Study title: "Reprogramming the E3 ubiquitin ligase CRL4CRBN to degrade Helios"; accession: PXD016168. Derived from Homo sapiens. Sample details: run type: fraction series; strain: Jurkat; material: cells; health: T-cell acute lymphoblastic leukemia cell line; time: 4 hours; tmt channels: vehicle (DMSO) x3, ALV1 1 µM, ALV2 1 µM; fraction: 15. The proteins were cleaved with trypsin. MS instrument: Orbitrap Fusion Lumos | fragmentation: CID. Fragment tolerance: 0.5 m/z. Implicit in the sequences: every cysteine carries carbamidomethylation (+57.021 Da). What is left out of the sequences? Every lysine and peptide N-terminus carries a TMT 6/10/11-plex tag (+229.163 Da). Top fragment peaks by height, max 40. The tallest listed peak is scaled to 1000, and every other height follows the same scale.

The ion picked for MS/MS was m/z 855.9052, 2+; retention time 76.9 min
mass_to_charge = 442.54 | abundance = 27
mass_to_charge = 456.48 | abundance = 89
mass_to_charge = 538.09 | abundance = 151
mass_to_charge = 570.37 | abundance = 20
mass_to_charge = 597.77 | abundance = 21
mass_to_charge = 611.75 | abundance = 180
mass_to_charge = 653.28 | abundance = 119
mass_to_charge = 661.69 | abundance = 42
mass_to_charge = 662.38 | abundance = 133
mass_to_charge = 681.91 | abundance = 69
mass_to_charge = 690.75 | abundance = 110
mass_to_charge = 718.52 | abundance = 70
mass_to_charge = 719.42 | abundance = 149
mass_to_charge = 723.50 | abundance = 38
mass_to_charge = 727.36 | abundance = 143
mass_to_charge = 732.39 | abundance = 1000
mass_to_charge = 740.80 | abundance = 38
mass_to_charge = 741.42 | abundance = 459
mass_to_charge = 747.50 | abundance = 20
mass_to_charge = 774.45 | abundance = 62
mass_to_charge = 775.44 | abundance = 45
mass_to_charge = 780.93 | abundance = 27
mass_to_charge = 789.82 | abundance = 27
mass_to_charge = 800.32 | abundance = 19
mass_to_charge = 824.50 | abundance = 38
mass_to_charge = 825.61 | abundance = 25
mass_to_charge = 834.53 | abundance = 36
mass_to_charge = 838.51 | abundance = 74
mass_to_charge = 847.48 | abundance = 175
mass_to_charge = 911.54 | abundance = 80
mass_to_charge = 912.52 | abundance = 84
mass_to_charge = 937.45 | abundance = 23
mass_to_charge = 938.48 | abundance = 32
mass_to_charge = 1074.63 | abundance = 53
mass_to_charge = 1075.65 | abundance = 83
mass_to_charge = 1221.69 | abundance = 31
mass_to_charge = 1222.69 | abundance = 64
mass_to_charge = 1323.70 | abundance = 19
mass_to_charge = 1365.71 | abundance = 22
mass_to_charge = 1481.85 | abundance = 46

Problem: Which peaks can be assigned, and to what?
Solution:
| m/z | ion |
|---|---|
| 937.45 | y8 |
| 774.45 | b5 |
| 911.54 | b6 +H |
| 456.48 | b6^2+ |
| 1074.63 | b7 +Y |
| 538.09 | b7^2+ |
| 1221.69 | b8 +F |
| 611.75 | b8^2+ |
| 690.75 | b10^2+ +TG |

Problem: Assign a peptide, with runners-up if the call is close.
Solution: SSPCIHYFTGTPD
Confidence: secure, 99%
Close rivals: none in contention

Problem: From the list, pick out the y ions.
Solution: y8.

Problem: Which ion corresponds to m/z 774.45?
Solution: The ion b5 accounts for m/z 774.45: the first 5 residues (SSPCI), charge 1+.